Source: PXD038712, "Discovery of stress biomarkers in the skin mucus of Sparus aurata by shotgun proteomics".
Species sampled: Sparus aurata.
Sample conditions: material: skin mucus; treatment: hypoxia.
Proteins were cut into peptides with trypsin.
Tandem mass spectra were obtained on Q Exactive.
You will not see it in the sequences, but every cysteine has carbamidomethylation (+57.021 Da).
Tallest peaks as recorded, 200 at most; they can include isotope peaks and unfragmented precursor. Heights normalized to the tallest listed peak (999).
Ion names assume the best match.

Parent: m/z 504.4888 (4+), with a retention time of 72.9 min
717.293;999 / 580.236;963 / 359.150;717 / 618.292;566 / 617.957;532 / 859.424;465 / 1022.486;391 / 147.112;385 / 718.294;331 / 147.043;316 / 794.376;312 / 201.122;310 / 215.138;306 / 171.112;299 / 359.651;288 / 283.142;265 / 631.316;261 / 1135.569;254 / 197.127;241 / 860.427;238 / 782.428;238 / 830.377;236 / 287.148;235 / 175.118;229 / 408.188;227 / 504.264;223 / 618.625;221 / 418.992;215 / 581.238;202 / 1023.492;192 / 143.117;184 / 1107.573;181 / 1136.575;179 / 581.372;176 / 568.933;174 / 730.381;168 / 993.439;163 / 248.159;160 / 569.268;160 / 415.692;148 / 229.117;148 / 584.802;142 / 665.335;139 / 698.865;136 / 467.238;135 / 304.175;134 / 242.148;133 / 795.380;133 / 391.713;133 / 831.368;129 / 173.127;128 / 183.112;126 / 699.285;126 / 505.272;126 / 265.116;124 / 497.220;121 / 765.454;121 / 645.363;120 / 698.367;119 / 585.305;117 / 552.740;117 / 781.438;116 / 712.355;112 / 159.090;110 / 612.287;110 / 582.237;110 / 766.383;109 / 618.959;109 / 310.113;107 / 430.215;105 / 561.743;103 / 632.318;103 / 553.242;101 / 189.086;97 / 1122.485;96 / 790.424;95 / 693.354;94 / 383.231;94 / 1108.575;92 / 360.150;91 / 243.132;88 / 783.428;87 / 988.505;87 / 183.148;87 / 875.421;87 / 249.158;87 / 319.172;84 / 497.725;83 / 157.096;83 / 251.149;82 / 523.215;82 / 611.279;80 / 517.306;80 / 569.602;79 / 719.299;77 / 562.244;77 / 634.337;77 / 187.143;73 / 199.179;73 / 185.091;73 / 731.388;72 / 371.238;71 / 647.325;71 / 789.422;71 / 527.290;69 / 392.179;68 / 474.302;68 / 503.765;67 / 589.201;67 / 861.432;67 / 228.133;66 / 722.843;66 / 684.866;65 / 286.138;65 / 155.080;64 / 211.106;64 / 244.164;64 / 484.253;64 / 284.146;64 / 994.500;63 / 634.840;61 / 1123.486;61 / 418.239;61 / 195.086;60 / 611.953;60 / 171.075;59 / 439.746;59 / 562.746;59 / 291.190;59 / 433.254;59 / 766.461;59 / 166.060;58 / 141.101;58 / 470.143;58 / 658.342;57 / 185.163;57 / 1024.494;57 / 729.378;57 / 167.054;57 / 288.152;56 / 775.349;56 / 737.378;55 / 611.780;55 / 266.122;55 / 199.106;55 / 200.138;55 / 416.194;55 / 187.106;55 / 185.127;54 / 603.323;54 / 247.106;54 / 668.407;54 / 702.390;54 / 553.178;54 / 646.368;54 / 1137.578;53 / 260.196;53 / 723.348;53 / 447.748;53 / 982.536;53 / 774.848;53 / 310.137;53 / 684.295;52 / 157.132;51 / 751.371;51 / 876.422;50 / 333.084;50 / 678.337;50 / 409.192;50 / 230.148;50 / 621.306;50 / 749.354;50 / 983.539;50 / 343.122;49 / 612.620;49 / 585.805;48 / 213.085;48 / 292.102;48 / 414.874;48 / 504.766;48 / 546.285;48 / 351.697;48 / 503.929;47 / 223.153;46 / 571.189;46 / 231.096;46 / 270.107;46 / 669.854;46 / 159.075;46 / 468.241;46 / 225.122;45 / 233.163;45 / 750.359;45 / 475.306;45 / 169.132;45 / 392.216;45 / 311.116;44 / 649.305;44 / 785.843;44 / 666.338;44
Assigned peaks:
- y1, 147.112
- y2, 248.159
- y3, 408.188
- y4, 523.215
- y5, 580.236
- y6, 717.293
- y6²⁺, 359.150
- y7, 830.377
- y7²⁺, 415.692
- y8, 993.439
- y8²⁺, 497.220
- y9, 1122.485
- y9²⁺, 561.743
- y10²⁺, 611.279
- y13²⁺, 774.848
- y14³⁺, 568.933
- y15³⁺, 617.957
- b3, 467.238
- b5, 665.335
- b6, 794.376
- b8, 1022.486
- y2-H2O, 230.148
- y6-H2O, 699.285
- y9-H2O²⁺, 552.740
- b5-H2O, 647.325
- a2, 283.142
- a6, 766.383
- internal PT-CO, 171.112
- internal HG, 195.086
- internal PT, 199.106
- internal EV-CO, 201.122
- internal EV-H2O, 211.106
- internal TE-H2O, 213.085
- internal LH-CO, 223.153
- internal EV, 229.117
- internal TE, 231.096
- internal LH, 251.149
- internal FR, 304.175
- internal HGD, 310.113
- internal GDC, 333.084
- internal VEY, 392.179
- internal HGDC, 470.143
- a2 13C, 284.146
- internal HGD 13C, 311.116
- y6²⁺ 13C, 359.651
- y6²⁺ 13C2, 360.150
- y3 13C, 409.192
- y7²⁺ 13C, 416.194
- b3 13C, 468.241
- y8²⁺ 13C, 497.725
- y9-H2O²⁺ 13C, 553.242
- y9²⁺ 13C, 562.244
- y9²⁺ 13C2, 562.746
- y14³⁺ 13C, 569.268
- y14³⁺ 13C2, 569.602
- y5 13C, 581.238
- y5 13C2, 582.237
- y10²⁺ 13C, 611.780
- y15³⁺ 13C, 618.292
- y15³⁺ 13C2, 618.625
- y15³⁺ 13C3, 618.959
- b5 13C, 666.338
- y6 13C, 718.294
- y6 13C2, 719.299
- y13²⁺ 13C, 775.349
- b6 13C, 795.380
- b8 13C, 1023.492
- b8 13C2, 1024.494
- y9 13C, 1123.486
Matches:
- YFRPTEVEYLHGDCTK [0.99]
Mods: only the fixed ones
Formula: C90H131N23O28S
Error: +0.3 ppm
Share of listed intensity explained: 49%
Bond coverage: 14 of 15
Measured neutral mass: 2013.926 Da
Order not shown by the fragments: P4-T5